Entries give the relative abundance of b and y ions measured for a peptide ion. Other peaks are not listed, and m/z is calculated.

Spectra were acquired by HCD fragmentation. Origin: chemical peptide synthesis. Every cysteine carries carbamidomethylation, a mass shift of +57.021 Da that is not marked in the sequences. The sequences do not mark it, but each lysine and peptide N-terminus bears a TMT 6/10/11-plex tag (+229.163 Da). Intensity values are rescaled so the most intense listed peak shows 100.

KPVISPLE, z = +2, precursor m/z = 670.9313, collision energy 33
148.060[2] <y1>
261.145[11] <y2>
358.197[57] <y3>
445.229[23] <y4>
448.820[51] <b4 2+>
492.336[100] <b5 2+>
540.863[9] <b6 2+>
558.313[2] <y5>
587.428[37] <b1>
597.405[83] <b7 2+>
754.435[9] <y7>
783.549[9] <b3>
896.633[19] <b4>
983.665[30] <b5>

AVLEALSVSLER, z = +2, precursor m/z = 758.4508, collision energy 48
175.119[79] <y1>
301.207[100] <b1>
304.162[7] <y2>
400.276[60] <b2>
417.246[6] <y3>
504.278[8] <y4>
513.360[31] <b3>
603.346[5] <y5>
642.402[57] <b4>
690.378[5] <y6>
713.440[43] <b5>
803.462[3] <y7>
826.524[11] <b6>
874.499[8] <y8>
913.556[6] <b7>
1003.542[4] <y9>
1116.626[4] <y10>
1215.694[2] <y11>
1341.783[1] <b11>

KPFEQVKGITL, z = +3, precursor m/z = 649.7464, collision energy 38
132.102[6] <y1>
233.150[28] <y2>
294.218[86] <b1 2+>
342.744[8] <b2 2+>
416.278[23] <b3 2+>
430.294[36] <y6 2+>
480.800[73] <b4 2+>
544.829[100] <b5 2+>
587.428[78] <b1>
594.363[36] <b6 2+>
680.906[8] <y10 2+>
760.513[47] <y5>
772.992[17] <b7 2+>
801.503[20] <b8 2+>
858.045[8] <b9 2+>
960.592[12] <b4>
987.640[17] <y7>
1088.651[11] <b5>
1116.683[8] <y8>
1187.719[6] <b6>
1360.804[30] <y10>

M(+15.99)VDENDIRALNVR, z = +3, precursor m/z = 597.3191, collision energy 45
175.119[47] <y1>
274.187[6] <y2>
364.730[7] <y6 2+>
377.206[5] <b1>
388.230[8] <y3>
421.272[100] <y7 2+>
476.274[2] <b2>
478.785[2] <y8 2+>
501.314[12] <y4>
535.807[5] <y9 2+>
572.352[40] <y5>
591.301[4] <b3>
600.328[13] <y10 2+>
657.842[2] <y11 2+>
707.376[3] <y12 2+>
949.413[1] <b6>